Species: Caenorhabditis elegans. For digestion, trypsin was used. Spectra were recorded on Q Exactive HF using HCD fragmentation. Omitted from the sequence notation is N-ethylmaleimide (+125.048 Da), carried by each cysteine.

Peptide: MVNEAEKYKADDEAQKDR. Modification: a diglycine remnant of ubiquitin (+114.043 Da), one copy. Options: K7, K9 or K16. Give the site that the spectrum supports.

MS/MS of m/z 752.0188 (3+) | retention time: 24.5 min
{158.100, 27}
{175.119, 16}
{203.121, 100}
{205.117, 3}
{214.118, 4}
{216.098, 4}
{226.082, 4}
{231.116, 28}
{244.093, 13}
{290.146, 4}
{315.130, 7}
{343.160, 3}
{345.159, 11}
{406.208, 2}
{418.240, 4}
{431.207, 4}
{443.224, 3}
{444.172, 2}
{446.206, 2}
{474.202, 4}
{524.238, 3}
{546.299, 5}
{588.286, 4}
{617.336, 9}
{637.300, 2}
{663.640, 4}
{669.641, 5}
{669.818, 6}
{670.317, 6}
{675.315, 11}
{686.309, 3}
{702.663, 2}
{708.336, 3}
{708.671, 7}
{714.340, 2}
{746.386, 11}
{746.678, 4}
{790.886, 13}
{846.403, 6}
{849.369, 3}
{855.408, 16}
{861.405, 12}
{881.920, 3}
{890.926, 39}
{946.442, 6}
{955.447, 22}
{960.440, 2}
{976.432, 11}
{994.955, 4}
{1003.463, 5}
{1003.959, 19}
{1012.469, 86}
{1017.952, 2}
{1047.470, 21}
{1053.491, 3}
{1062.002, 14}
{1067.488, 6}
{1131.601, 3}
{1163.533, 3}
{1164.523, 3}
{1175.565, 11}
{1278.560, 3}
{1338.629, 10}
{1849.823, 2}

The answer is K7, corresponding to MVNEAEK(gg)YKADDEAQKDR. y11++ at 669.818, y10 at 1175.565 and y11 at 1338.629: consistent with K7, not with K9. Evidence: y7 at 861.405, y9 at 1047.470 and y10 at 1175.565. Fits K7. Does not fit K16.

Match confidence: 0.99
Fragment assignments:
175.119 y1
203.121 a2
214.118 internal-VN
216.098 internal-NE-CO
226.082 internal-NE-H2O
231.116 b2
244.093 internal-NE
290.146 y2
315.130 internal-NEA
343.160 internal-VNE
345.159 b3
406.208 internal-K(gg)Y
418.240 y3
431.207 y7++
443.224 internal-AEK(gg)
444.172 internal-NEAE
446.206 a4
474.202 b4
524.238 y9++
546.299 y4
588.286 y10++
617.336 y5
637.300 y15+++
669.818 y11++
670.317 y11++ iso1
675.315 y16+++
708.336 y17+++
708.671 y17+++ iso1
746.386 y6
790.886 y12++
846.403 y13-H2O++
855.408 y13++
861.405 y7
881.920 y14-H2O++
890.926 y14++
946.442 y15-H2O++
955.447 y15++
976.432 y8
1003.463 y16-H2O++
1003.959 y16-NH3++
1012.469 y16++
1047.470 y9
1053.491 y17-NH3++
1062.002 y17++
1175.565 y10
1338.629 y11